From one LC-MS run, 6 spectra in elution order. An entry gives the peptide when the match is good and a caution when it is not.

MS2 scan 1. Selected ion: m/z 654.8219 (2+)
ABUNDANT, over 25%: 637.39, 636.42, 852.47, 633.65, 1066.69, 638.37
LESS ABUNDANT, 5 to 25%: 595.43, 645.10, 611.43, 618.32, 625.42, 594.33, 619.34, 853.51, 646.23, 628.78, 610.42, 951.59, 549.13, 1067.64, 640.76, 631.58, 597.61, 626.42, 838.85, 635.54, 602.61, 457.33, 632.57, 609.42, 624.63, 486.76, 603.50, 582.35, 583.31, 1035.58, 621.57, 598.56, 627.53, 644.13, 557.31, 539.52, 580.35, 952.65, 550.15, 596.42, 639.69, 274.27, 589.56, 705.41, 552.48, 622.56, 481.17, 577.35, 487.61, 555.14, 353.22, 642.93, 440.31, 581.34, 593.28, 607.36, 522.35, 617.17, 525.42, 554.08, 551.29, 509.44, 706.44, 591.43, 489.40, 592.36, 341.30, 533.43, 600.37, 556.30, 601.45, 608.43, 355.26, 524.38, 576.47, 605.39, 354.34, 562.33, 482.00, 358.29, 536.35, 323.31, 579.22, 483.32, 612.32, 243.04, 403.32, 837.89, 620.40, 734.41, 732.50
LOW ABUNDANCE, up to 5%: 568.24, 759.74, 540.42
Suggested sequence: NKDVFQC[+71.0371]EVR
How sure: 40%
Marked peaks: 852.47: y6 | 1066.69: y8 | 853.51: y6 13C | 951.59: y7 | 1067.64: y8 13C | 457.33: b4 | 1035.58: b8 | 952.65: y7 13C | 274.27: y2 | 705.41: y5 | 577.35: y4 | 440.31: b4-NH3 | 341.30: b3-NH3 | 358.29: b3 | 403.32: y3 | 732.50: b6

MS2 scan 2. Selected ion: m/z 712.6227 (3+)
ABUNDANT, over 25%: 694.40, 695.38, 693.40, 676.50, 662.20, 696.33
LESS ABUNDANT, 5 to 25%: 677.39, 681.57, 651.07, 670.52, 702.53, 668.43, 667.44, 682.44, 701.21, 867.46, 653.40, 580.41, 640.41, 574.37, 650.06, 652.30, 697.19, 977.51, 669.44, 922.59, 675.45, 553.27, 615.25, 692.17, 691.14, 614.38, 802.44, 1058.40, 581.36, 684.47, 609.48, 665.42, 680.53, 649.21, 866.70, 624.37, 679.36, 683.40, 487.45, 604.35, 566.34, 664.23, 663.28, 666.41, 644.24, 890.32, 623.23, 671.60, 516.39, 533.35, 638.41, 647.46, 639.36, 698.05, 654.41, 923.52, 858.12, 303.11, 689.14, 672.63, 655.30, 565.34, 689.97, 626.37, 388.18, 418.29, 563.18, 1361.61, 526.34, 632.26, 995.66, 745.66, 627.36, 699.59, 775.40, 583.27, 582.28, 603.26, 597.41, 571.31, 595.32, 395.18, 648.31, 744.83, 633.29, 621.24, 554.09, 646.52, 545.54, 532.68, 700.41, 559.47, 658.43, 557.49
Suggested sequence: C[+57.0215]S[+27.9949]QEDHC[+57.0215]LTSDLEDDRK
How sure: 50%
Not ruled out: [+27.9949]-C[+57.0215]SQEDHC[+57.0215]LTSDLEDDRK 35%
Species: Homo sapiens
Marked peaks under the best match: 676.50: y11++ | 662.20: y5 | 681.57: b11++ | 580.41: b9++ | 977.51: y8 | 802.44: b13++ or y13++ | 1058.40: b8 | 663.28: y5 13C | 890.32: y7 | 533.35: y4 | 303.11: y2 | 388.18: y6++ | 418.29: y3 | 1361.61: b11 | 995.66: b16++ | 775.40: y6 | 571.31: b9-H2O++ | 744.83: y12++

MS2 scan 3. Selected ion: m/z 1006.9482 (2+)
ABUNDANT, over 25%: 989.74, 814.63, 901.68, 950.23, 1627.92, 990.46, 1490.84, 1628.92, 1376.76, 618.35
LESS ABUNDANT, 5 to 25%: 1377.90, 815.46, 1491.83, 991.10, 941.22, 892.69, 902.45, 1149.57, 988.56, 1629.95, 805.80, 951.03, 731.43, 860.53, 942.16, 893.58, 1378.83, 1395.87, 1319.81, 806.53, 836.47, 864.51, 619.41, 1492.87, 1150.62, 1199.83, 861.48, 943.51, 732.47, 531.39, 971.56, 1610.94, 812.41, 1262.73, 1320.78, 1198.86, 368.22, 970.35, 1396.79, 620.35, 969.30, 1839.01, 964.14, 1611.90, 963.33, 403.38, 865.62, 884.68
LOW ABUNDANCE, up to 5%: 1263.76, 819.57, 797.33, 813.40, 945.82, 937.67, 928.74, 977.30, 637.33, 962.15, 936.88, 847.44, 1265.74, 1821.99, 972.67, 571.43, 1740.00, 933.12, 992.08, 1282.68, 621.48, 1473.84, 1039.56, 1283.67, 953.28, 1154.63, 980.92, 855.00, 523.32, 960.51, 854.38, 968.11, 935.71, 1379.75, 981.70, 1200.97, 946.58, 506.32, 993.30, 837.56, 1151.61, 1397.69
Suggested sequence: NPC[+71.0371]HNGGLC[+57.0215]EEISQEVR
How sure: 75%
Marked peaks: 989.74: y8 | 814.63: y14++ | 901.68: y15++ | 950.23: y16++ | 1627.92: y14 | 1490.84: y13 | 1628.92: y14 13C | 1376.76: y12 | 618.35: y5 | 1377.90: y12 13C | 1491.83: y13 13C | 941.22: y16-H2O++ | 892.69: y15-H2O++ | 1149.57: y9 | 731.43: y6 | 860.53: y7 | 1395.87: b12 | 1319.81: y11 | 836.47: a8 | 864.51: b8 | 1150.62: y9 13C | 861.48: y7 13C | 732.47: y6 13C | 531.39: y4 | 971.56: y8-H2O | 1262.73: y10 | 1320.78: y11 13C | 368.22: b3-H2O | 1396.79: b12 13C | 1839.01: b16 | 403.38: y3 | 865.62: b8 13C | 1263.76: y10 13C | 637.33: b5 | 847.44: b8-NH3 | 1821.99: b16-NH3 | 1740.00: b15 | 1282.68: b11 | 1473.84: y13-NH3 | 1283.67: b11 13C | 523.32: b4 | 506.32: b4-NH3

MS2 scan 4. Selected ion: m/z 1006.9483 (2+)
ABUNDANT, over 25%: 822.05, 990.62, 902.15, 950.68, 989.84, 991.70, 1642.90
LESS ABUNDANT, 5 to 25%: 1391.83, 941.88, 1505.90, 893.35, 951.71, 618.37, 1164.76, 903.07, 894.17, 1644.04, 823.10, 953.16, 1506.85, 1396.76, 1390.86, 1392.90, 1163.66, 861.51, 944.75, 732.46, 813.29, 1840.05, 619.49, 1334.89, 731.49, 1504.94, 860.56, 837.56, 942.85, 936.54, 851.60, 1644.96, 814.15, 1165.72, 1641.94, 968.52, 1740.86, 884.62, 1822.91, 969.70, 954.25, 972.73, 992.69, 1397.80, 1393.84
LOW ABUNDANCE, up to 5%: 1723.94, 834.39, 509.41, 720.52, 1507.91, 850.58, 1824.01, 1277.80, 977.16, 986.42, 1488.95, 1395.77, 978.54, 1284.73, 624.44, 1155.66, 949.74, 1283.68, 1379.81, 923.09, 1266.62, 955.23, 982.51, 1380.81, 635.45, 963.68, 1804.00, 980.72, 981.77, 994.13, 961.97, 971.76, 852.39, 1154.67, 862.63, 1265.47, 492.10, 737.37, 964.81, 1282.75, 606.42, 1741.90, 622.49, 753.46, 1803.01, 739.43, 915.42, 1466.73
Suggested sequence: NPC[+57.0215]HNGGLC[+71.0371]EEISQEVR
How sure: 75%
Marked peaks: 989.84: y8 | 618.37: y5 | 1390.86: y12 | 1163.66: y9 | 619.49: y5 13C | 731.49: y6 | 1504.94: y13 | 860.56: y7 | 1641.94: y14 | 509.41: b4 | 720.52: b7-NH3 | 850.58: b8 | 1395.77: b12 | 737.37: b7 | 1282.75: b11 | 606.42: b5-NH3

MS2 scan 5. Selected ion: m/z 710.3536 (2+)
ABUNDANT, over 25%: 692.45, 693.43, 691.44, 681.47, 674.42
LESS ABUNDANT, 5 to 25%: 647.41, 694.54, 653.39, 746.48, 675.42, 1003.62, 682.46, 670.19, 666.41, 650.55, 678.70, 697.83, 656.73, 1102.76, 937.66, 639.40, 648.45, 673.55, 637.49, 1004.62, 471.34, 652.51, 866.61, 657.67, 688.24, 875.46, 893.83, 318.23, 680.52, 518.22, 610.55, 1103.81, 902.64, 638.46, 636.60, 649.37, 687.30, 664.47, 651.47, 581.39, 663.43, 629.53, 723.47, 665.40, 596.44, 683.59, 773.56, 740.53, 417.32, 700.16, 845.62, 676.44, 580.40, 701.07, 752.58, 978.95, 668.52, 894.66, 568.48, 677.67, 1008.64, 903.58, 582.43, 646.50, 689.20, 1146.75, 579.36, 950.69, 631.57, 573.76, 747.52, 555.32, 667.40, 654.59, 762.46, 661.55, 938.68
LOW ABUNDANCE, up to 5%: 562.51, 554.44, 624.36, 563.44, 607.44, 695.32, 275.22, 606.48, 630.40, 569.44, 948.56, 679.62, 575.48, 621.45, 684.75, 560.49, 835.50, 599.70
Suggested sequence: MWVTGVVT[+27.9949]QGASR
How sure: 20%
Not ruled out: MWVTGVVTQGAS[+27.9949]R 15%
Marked peaks under the best match: 674.42: b6 | 647.41: y6 | 746.48: y7 | 1003.62: y10 | 1102.76: y11 | 648.45: y6 13C | 1004.62: y10 13C | 318.23: b2 | 518.22: y5 or b4 | 1103.81: y11 13C | 902.64: y9 | 773.56: b7 | 417.32: b3 | 845.62: y8 | 903.58: y9 13C | 747.52: y7 13C | 575.48: b5

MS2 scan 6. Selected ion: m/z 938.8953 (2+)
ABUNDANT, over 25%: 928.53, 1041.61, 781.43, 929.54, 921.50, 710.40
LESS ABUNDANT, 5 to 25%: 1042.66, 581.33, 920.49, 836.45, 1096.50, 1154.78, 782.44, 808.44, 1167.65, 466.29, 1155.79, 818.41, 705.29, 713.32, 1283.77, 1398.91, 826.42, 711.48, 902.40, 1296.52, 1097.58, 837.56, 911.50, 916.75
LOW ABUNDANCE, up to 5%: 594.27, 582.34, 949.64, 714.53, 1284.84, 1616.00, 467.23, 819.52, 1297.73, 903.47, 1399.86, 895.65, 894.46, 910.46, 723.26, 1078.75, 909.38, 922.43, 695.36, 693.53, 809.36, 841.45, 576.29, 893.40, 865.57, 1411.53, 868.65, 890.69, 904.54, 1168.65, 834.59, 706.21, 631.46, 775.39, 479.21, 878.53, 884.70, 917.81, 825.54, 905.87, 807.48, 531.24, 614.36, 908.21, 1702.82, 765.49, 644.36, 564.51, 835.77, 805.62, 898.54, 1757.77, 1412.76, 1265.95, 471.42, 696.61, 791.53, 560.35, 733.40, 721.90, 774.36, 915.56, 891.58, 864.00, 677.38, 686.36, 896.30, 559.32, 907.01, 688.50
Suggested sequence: C[+71.0371]SGC[+57.0215]DEIIFAEDYQR
How sure: 70%
Marked peaks: 928.53: y7 | 1041.61: y8 | 781.43: y6 | 929.54: y7 13C | 921.50: a8 | 710.40: y5 | 1042.66: y8 13C | 581.33: y4 | 836.45: b7 | 1096.50: b9 | 1154.78: y9 | 782.44: y6 13C | 808.44: y13++ or a7 | 1167.65: b10 | 466.29: y3 | 1155.79: y9 13C | 818.41: b7-H2O | 705.29: b6-H2O | 1283.77: y10 | 711.48: y5 13C | 1097.58: b9 13C | 837.56: b7 13C | 911.50: y7-NH3 | 594.27: b5 | 582.34: y4 13C | 1284.84: y10 13C | 819.52: b7-H2O 13C | 910.46: y7-H2O | 723.26: b6 | 695.36: a6 | 576.29: b5-H2O | 1168.65: b10 13C | 706.21: b6-H2O 13C | 479.21: b4

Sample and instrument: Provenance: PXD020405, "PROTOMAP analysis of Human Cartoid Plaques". The sample was obtained from Homo sapiens. Enzyme used for proteolysis: trypsin. The technique used to fragment the peptides was CID. The fragment scans are low resolution (about ±0.5 m/z).